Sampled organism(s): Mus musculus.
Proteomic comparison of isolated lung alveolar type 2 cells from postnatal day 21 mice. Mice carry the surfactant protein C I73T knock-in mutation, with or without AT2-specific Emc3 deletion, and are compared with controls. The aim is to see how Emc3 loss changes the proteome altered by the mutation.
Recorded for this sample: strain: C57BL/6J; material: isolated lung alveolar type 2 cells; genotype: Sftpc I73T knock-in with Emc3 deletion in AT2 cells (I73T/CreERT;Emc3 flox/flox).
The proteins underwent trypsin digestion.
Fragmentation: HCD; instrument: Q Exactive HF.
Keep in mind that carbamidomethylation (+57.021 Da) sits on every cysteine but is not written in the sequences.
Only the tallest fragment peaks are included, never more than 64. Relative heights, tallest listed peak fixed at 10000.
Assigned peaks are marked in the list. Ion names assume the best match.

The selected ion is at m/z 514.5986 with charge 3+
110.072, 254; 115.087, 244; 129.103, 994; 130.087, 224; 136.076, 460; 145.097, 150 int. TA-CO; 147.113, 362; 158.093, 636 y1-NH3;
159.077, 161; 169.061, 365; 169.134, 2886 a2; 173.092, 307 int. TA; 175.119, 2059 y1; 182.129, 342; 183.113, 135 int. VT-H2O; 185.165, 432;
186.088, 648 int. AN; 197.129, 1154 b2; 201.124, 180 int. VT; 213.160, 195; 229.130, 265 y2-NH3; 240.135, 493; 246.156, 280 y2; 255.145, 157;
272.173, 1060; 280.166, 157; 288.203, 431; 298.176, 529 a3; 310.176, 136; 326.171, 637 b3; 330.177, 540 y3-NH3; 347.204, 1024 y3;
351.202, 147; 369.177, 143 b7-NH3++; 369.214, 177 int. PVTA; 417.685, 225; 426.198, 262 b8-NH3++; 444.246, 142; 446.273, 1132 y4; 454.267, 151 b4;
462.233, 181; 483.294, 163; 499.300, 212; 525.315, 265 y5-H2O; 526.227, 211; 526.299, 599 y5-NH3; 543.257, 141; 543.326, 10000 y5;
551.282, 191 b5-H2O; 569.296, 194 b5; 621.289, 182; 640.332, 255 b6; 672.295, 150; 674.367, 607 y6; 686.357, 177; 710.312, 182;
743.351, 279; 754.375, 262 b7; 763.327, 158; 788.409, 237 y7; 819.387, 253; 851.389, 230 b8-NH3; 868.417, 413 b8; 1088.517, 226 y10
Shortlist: {"PVEKDANNMPVTAR": 0.99}
Formula: C64H108N20O22S
Intensity explained: 74%
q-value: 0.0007
Organism: Mus musculus
Observed mass: 1540.774 Da
Residues the ladder does not order: P1-V2